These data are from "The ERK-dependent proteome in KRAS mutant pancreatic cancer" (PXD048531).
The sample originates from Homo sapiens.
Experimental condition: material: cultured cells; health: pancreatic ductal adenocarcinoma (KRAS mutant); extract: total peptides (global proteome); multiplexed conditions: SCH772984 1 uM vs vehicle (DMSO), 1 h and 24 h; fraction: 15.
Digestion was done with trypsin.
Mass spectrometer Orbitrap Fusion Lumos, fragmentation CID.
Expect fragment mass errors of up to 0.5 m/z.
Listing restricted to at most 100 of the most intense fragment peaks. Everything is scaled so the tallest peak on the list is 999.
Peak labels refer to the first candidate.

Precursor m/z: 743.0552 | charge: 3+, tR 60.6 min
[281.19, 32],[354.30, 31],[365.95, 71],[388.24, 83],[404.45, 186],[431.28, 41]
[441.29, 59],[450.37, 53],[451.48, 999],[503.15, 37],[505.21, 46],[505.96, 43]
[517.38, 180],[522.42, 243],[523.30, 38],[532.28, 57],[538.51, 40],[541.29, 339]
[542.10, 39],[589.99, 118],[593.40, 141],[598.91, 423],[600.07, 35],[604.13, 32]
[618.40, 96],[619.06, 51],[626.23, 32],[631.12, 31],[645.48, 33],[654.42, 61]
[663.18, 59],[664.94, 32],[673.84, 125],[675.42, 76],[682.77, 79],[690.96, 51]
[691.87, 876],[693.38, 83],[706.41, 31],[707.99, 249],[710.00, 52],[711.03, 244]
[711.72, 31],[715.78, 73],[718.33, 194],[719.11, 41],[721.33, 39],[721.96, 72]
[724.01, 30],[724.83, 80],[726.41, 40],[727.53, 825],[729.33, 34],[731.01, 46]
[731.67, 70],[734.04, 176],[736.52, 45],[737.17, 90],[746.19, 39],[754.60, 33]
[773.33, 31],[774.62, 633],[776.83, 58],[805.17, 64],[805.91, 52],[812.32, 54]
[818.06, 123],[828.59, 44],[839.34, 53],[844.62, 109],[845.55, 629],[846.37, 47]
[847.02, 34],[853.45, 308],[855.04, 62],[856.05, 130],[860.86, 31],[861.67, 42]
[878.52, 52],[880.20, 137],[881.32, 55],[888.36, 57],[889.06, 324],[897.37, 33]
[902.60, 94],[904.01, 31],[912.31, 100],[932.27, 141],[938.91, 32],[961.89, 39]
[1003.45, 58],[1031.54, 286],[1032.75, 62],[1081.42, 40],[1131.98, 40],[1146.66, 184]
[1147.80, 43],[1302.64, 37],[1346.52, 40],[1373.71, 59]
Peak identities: y1 at 451.48, y2 at 522.42, y3 at 593.40, y7++ at 541.29, y8++ at 598.91, y10++ at 691.87, y11++ at 727.53, y14++ at 856.05, y15++ at 912.31, b1 at 404.45, b2 at 517.38, b3 at 618.40, b4 at 675.42, b5 at 774.62, b6 at 845.55, b7 at 902.60, b8 at 1031.54, b9 at 1146.66, b11++ at 673.84, b13++ at 818.06, b14++ at 853.45, b15++ at 889.06, y8-H2O++ at 589.99, y11-H2O++ at 718.33, b14-H2O++ at 844.62, b15-H2O++ at 880.20, precursor-H2O+++ at 737.17, y2 13C at 523.30, b6 13C at 846.37, b9 13C at 1147.80
Candidate: (+304.21)-VLTGVAGEDAEC(+47.98)HAAK(+304.21)
Certainty: 0.90
Close rivals: -
Matched intensity: 67% | Bond coverage: 13 of 15 | Protein: Importin-7 (IPO7, O95373) | Position in protein: 725-740 | Organism: Homo sapiens | Residues whose order the peaks leave open: A10-E11, C12-H13